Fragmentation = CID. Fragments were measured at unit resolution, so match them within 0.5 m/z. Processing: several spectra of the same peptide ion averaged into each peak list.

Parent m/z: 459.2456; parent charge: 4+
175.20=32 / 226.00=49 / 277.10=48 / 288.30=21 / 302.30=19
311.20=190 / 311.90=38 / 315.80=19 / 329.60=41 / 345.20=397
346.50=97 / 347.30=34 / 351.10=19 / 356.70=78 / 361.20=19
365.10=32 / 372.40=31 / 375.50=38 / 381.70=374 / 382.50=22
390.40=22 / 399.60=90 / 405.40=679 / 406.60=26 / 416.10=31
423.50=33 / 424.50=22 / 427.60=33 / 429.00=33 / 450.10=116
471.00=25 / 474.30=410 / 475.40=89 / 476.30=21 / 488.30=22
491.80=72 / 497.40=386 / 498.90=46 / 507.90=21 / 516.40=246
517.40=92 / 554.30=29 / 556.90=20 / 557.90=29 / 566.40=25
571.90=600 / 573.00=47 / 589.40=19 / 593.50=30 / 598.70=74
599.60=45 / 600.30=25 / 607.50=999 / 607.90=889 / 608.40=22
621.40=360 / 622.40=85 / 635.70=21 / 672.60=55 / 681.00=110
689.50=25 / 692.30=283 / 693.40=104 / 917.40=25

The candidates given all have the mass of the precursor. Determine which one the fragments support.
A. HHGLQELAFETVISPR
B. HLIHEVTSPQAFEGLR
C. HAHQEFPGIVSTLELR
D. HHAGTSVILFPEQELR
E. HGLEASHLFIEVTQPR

B, namely HLIHEVTSPQAFEGLR.

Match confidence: 99%
Peak identities: {"y1+": 175.20, "y2+": 288.30, "y5++": 311.20, "y3+": 345.20, "b10+++": 381.70, "b11+++": 405.40, "b8-H2O++ or y8-H2O++": 450.10, "y4+": 474.30, "y4+ isotope": 475.40, "b13+++": 497.40, "b9++": 507.90, "b14+++": 516.40, "b10++": 571.90, "b11++": 607.50, "y5+": 621.40, "y5+ isotope": 622.40, "b12++": 681.00, "y6+": 692.30, "y6+ isotope": 693.40}